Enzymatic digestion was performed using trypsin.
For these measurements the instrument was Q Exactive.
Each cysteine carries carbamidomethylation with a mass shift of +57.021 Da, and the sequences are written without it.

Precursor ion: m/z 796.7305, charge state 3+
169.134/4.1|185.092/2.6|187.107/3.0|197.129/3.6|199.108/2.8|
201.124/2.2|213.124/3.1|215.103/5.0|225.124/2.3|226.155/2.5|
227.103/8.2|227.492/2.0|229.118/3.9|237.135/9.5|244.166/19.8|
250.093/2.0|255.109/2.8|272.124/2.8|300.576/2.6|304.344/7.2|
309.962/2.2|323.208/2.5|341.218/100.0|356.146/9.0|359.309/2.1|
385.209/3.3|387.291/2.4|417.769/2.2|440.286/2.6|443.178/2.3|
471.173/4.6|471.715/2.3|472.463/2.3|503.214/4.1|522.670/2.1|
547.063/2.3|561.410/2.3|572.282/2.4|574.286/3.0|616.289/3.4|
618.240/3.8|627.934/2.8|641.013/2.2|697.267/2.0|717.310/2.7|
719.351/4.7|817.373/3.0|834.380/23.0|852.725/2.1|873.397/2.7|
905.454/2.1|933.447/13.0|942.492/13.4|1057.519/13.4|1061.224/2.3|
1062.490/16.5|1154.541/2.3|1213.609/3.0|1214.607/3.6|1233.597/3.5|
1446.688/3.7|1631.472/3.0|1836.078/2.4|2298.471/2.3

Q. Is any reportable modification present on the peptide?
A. None.

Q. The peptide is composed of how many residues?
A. Residues: 21.

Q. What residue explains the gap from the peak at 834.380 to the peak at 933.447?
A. For a gap of 99.067, the match is valine (V), with residue mass 99.068.

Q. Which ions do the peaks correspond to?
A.
y2+ +PK: 244.166
y3+ +P: 341.218
y4+ +V: 440.286
y8+: 942.492
y9+ +D: 1057.519
y11+ +GV: 1213.609
b2+ +VH: 237.135
b5+ +TSF: 572.282
b6+ +F: 719.351
b7+ +D: 834.380
b8+ +V: 933.447
b9+ +E: 1062.490
b13+: 1446.688
y2-H2O+: 226.155
y3-H2O+: 323.208
a8+: 905.454
internal-VP-CO: 169.134
internal-DV-CO: 187.107
internal-VP: 197.129
internal-PE-CO: 199.108
internal-VE-CO: 201.124
internal-DV: 215.103
internal-PE: 227.103
internal-VE: 229.118
internal-GVD: 272.124
internal-PEE: 356.146
internal-LGVD: 385.209
internal-DPEE: 471.173
internal-PEEF: 503.214
y11+ M+1: 1214.607

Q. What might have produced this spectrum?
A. {"VHTSFFDVELGVDPEEFVPPK": "confident"}

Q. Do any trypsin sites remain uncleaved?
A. No.

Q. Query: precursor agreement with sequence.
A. The error is +0.5 ppm, given a calculated m/z of 796.7301.

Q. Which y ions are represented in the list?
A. y2, y3, y4, y8, y9 and y11.